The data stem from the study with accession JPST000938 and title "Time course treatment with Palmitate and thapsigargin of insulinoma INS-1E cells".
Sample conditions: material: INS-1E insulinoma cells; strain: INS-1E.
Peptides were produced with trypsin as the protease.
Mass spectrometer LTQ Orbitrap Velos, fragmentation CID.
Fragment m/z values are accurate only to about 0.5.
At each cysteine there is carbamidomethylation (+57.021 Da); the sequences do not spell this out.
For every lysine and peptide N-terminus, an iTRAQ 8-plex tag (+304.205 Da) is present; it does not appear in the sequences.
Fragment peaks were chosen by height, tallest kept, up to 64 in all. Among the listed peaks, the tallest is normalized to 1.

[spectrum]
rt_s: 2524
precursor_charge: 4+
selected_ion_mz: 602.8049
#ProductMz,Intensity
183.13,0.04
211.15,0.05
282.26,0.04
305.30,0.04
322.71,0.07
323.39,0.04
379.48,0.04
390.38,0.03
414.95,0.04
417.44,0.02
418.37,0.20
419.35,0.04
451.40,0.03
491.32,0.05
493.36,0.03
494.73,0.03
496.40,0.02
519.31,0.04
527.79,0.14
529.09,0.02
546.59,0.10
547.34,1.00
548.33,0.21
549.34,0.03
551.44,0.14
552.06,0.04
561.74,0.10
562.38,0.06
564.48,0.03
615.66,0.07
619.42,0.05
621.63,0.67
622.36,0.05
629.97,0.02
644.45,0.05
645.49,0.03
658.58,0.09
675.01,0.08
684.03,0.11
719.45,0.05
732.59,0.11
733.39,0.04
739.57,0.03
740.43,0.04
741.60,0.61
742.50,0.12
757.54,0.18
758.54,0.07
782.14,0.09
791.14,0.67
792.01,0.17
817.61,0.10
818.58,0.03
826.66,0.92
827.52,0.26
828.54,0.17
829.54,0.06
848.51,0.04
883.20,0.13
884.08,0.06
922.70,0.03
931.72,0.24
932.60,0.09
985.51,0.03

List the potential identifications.
LEPLAVDEDHHEDLTQSR [secure, 99%]

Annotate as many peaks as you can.
ion	m/z
b2	547.34
y14++	826.66
y16+++	621.63
y13++	791.14
y12++	741.60
y16++	931.72
b2 iso1	548.33
b1	418.37
b4	757.54
y13+++	527.79
y14+++	551.44
y15++	883.20
y11++	684.03
y12-H2O++	732.59
y14-H2O++	817.61
y9++	561.74
y13-H2O++	782.14
b4 iso1	758.54
y4	491.32
y6	719.45
b3	644.45
y10++	619.42
a2	519.31
y7	848.51
b1 iso1	419.35
y8	985.51
b3 iso1	645.49

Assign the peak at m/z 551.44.
The ion y14+++ accounts for m/z 551.44: the last 14 residues (AVDEDHHEDLTQSR), charge 3+.

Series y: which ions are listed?
y4, y6, y7, y8, y9, y10, y11, y12, y13, y14, y15 and y16.

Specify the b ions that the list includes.
b1, b2, b3 and b4.

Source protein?
Deoxyhypusine synthase (Dhps, Q6AY53, Rattus norvegicus), residues 74 to 91.